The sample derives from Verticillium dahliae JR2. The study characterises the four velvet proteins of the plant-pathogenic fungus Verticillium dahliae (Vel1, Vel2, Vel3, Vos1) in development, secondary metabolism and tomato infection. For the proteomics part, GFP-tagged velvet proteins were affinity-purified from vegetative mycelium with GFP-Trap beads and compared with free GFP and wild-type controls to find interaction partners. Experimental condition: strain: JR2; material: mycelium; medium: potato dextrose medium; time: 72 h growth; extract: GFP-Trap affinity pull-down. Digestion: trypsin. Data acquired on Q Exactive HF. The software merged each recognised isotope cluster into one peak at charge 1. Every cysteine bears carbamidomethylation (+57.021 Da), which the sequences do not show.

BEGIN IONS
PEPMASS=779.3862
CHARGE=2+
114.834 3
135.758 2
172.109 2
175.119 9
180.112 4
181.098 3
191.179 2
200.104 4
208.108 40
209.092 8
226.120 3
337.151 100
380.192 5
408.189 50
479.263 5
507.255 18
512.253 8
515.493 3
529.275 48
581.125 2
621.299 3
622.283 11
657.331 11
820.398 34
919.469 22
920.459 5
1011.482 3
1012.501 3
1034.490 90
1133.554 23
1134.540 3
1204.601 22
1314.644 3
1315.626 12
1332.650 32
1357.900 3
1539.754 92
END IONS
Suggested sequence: QPQAVDVYQPQER (near certain, 99%)
Elemental formula: C67H104N20O23
Precursor mass error: -0.3 ppm
Intensity explained: 81%
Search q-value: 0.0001
Peak labels: int(QA-CO) 172.109 | y1+ 175.119 | int(QA) 200.104 | b2-H2O+ 208.108 | b2-NH3+ 209.092 | b2+ 226.120 | b3-NH3+ 337.151 | b4-NH3+ 408.189 | b5-NH3+ 507.255 | y4-NH3+ 512.253 | y4+ 529.275 | b6-H2O+ 621.299 | b6-NH3+ 622.283 | y5+ 657.331 | y6+ 820.398 | y7+ 919.469 | b9-H2O+ 1011.482 | y8+ 1034.490 | y9+ 1133.554 | y10+ 1204.601 | y11-H2O+ 1314.644 | y11-NH3+ 1315.626 | y11+ 1332.650